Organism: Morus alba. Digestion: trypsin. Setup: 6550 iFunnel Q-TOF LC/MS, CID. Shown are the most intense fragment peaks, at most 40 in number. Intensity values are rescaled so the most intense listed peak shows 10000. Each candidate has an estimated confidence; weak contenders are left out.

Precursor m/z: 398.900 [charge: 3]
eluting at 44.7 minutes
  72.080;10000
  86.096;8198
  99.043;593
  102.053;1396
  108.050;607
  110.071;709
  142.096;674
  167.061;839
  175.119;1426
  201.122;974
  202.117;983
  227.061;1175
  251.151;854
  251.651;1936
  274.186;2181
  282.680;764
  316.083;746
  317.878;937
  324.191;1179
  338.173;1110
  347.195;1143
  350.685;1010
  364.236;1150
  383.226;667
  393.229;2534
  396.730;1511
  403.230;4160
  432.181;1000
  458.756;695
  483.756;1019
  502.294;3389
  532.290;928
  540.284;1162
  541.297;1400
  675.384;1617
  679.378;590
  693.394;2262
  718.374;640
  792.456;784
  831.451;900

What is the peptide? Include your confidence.
  ILHISEVEVR (confidence 99%)

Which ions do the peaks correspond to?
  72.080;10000 [imm. V]
  86.096;8198 [imm. L/I]
  99.043;593 [unassigned]
  102.053;1396 [imm. E]
  108.050;607 [unassigned]
  110.071;709 [imm. H]
  142.096;674 [unassigned]
  167.061;839 [unassigned]
  175.119;1426 [y1]
  201.122;974 [internal IS]
  202.117;983 [y3(2+)]
  227.061;1175 [unassigned]
  251.151;854 [internal LH]
  251.651;1936 [y4(2+)]
  274.186;2181 [y2]
  282.680;764 [b5(2+)]
  316.083;746 [unassigned]
  317.878;937 [unassigned]
  324.191;1179 [unassigned]
  338.173;1110 [unassigned]
  347.195;1143 [b6(2+)]
  350.685;1010 [y6-18(2+)]
  364.236;1150 [b3]
  383.226;667 [unassigned]
  393.229;2534 [precursor-17(3+)]
  396.730;1511 [b7(2+)]
  403.230;4160 [y3]
  432.181;1000 [unassigned]
  458.756;695 [unassigned]
  483.756;1019 [unassigned]
  502.294;3389 [y4]
  532.290;928 [y9-18(2+)]
  540.284;1162 [unassigned]
  541.297;1400 [y9(2+)]
  675.384;1617 [b6-18]
  679.378;590 [unassigned]
  693.394;2262 [b6]
  718.374;640 [y6]
  792.456;784 [b7]
  831.451;900 [y7]